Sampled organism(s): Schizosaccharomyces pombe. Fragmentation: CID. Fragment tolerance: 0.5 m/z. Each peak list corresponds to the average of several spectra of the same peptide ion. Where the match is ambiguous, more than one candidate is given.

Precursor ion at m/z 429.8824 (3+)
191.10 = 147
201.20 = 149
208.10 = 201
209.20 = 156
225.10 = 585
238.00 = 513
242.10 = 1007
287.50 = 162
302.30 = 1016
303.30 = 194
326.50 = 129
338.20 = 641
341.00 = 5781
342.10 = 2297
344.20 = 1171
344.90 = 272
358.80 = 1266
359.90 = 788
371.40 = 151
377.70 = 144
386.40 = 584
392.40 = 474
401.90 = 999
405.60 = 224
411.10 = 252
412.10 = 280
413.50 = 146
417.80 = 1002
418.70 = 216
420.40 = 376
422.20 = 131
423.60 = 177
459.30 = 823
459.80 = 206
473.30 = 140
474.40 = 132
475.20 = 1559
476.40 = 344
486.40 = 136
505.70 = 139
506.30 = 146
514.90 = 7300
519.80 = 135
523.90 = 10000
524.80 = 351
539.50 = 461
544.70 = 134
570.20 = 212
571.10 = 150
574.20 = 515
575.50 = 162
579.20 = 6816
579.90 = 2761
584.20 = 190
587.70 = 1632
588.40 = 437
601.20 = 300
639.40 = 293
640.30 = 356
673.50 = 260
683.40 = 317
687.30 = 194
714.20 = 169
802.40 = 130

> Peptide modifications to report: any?
None.

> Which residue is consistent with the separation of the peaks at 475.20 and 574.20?
With a residue mass of 99.07, valine (V) matches the gap of 99.00.

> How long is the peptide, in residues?
The peptide is 10 residues long.

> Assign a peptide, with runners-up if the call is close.
1. IQEDDLVHYR (0.99)

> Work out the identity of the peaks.
b_2-NH3+ (225.10), b_2+ (242.10), y_2+ (338.20), y_5++ (344.20), y_6++ (401.90), y_7++ (459.30), y_3+ (475.20), y_3+ isotope (476.40), y_8-H2O++ (514.90), y_8++ (523.90), y_4+ (574.20), y_9++ (587.70), b_5+ (601.20)

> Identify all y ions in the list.
y2, y3, y4, y5, y6, y7, y8 and y9.

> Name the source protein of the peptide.
Probable mitochondrial-processing peptidase subunit alpha (mas2, O94745), residues 162 to 171.